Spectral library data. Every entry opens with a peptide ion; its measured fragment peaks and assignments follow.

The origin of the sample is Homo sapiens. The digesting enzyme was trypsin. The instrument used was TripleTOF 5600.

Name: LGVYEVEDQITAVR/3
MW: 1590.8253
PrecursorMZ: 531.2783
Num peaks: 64
84.042 10
86.096 22 immonium L/I
102.054 6 immonium E
136.074 11 immonium Y
175.120 14 y1
201.121 6
215.139 8 internal IT
227.062 6
229.112 8
244.088 11
257.169 7
265.124 6
270.176 6
274.185 16 y2
293.114 16 internal YE
344.144 8 internal VED
345.225 34 y3
355.118 12
381.207 7
392.181 14 internal VYE
405.250 6 a4
406.188 6
432.209 6
433.245 6 b4
446.249 45
446.271 100 y4
446.309 5
449.191 7
455.221 5
473.187 6 internal EVED
534.303 7
545.289 7
548.259 8
559.356 70 y5
562.264 7
562.292 19 b5
565.265 6
658.372 7
658.402 6
661.344 22 b6
661.376 6
670.377 8
670.393 11 y6-NH3
677.330 7
687.400 8
687.437 10
736.374 5
785.395 12
787.425 9
790.405 12 b7
802.400 6
802.448 25 y7
803.433 7
876.466 10
898.480 6
905.455 10
922.445 16
931.484 14 y8
935.447 6
1016.460 5 b9-NH3
1030.555 8 y9
1033.479 10 b9
1034.460 6
1034.508 6
Match probability: 99%

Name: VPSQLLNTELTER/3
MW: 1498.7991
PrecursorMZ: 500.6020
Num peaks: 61
86.098 69 immonium L/I
101.069 17
102.056 22 immonium E
136.078 27
175.118 24 y1
197.126 31 b2
215.133 22
258.153 16
276.159 25
295.135 16
304.165 25 y2
329.186 17
333.188 25
375.208 14
388.175 16 y3-NH3
398.237 15
405.211 75 y3
407.234 19
412.213 39 b4
426.242 54
436.230 17
461.580 16
466.726 14
474.288 17
478.742 17
483.263 24
485.250 15
494.610 52 p-H2O+++
518.289 100 y4
518.310 100
525.303 52 b5
529.268 16
530.261 22
539.316 22 internal PSQLL
551.291 16
560.321 25
568.291 20
575.302 20
577.802 64
591.319 18
620.342 25
633.303 21
638.389 42 b6
647.323 36
647.353 41
660.365 17
748.368 16
748.409 30
752.444 44 b7
786.365 17
786.499 20
814.421 17
820.487 31
835.465 52 b8-H2O
844.435 19
845.399 16 y7-NH3
853.441 17
862.398 15
862.437 19 y7
879.437 22
1070.583 20 y9-H2O
Match probability: 99%

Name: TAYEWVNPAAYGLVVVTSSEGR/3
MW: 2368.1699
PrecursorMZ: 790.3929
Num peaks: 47
86.096 55 immonium L/I
136.071 50
159.094 27 immonium W
232.139 18 y2
235.102 18
274.090 18
361.184 18 y3
372.175 15
400.174 15
414.141 14
448.208 14 y4
465.198 18 b4
535.246 37 y5
566.284 15
578.279 18
580.256 21
634.290 18
636.301 60 y6
637.335 15
638.315 14
662.311 23
672.381 14
718.357 14
732.328 15 b6-H2O
735.354 86 y7
742.412 19
750.344 28 b6
788.408 15
834.437 100 y8
837.440 14
846.373 15 b7-H2O
864.400 21 b7
865.400 27
889.464 24
933.512 48 y9
943.444 16 b8-H2O
986.477 18
1027.520 19
1087.572 23
1103.513 18 b10
1103.643 18
1122.632 16
1151.506 15
1287.625 14
1323.598 15 b12
1337.720 18 y13
1436.712 21 b13
Match probability: 99%